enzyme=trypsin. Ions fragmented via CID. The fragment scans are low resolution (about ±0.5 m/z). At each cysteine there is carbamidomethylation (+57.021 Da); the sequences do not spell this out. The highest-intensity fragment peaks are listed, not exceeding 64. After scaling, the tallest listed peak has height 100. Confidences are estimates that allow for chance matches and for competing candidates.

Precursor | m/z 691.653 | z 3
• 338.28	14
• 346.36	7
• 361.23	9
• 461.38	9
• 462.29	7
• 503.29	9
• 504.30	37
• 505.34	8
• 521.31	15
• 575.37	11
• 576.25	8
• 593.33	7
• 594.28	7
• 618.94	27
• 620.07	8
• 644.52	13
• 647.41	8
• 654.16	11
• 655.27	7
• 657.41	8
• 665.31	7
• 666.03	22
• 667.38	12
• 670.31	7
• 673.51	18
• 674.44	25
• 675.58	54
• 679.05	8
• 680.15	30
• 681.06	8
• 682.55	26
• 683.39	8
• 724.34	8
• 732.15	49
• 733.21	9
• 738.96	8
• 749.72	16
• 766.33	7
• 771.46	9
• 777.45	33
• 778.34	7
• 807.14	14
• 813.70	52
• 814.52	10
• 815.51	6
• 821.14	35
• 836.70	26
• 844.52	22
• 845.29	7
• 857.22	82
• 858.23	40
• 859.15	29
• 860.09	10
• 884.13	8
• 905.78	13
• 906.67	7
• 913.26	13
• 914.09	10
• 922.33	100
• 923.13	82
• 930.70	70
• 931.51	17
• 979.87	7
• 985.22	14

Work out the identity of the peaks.
y2 +YR (338.28); y7 (922.33); y9++ +NL (575.37); y10++ +S (618.94); y11++ +I (675.58); y12++ +I (732.15); y13++ +Y (813.70); y14++ +S (857.22); y16++ +DM (979.87); b3 +NDM (361.23); b6 +SYI (724.34); b12++ (673.51); b5-H2O (593.33)

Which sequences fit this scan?
* NDMSYIISNLGHFQDYR - very high

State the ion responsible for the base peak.
m/z 922.33 is labelled y7, which refers to the last 7 residues (GHFQDYR), charge 1+.

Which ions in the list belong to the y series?
y2, y7, y9, y10, y11, y12, y13, y14 and y16.

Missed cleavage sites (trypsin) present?
There are none.